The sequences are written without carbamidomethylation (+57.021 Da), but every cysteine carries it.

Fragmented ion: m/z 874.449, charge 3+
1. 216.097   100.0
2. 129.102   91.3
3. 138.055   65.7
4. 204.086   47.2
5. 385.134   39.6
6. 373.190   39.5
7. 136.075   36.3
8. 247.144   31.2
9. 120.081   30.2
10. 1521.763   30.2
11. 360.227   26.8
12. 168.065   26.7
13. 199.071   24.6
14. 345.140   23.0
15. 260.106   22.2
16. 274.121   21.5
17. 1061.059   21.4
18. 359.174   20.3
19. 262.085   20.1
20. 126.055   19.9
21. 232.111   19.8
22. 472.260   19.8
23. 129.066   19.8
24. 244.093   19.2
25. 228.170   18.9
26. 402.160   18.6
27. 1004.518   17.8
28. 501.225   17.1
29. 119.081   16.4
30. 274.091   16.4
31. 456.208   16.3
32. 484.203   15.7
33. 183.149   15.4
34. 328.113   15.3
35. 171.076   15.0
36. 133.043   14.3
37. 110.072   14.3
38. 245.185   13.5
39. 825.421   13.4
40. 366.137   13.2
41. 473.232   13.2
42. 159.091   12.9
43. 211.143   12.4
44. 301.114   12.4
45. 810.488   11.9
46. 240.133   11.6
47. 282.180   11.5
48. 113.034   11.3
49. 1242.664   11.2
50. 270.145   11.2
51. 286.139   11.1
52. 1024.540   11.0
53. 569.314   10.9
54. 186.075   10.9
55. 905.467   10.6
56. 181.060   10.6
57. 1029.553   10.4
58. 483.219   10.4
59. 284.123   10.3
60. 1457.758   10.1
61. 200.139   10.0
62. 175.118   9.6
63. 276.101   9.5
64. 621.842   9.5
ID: TNEGVLCVVKPLNYEEKQQM[Oxidation]IL (prob. 90%)
Explained intensity: 41%; Backbone bonds with an ion: 9 of 21; Source protein: Desmocollin-2 (DSC2, Q02487); Species: Homo sapiens; Stretches of unproven order: T1-N2, C7-V9, P11-E15, E16-M20
Peaks accounted for:
245.19  y2
905.47  y7
1521.76  y12
825.42  y13 2+
1004.52  y16 2+
1061.06  y17 2+
216.10  b2
345.14  b3
402.16  b4
501.23  b5
1457.76  y12-CH4SO
199.07  b2-NH3
328.11  b3-NH3
385.13  b4-NH3
483.22  b5-H2O
484.20  b5-NH3
473.23  a5
286.14  internal EGV
301.11  internal NEG
359.17  internal CVV
373.19  internal VLC
472.26  internal VLCV
133.04  imm(C(cam))
136.08  imm(Y)

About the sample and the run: Sample source (organism): Homo sapiens. Sample conditions: material: urine; clinical group: healthy; extract: protein fraction (ultrafiltration retentate, digested); fraction: fraction 6; method: LC-MS/MS, Q Exactive. Fragmentation was carried out by HCD.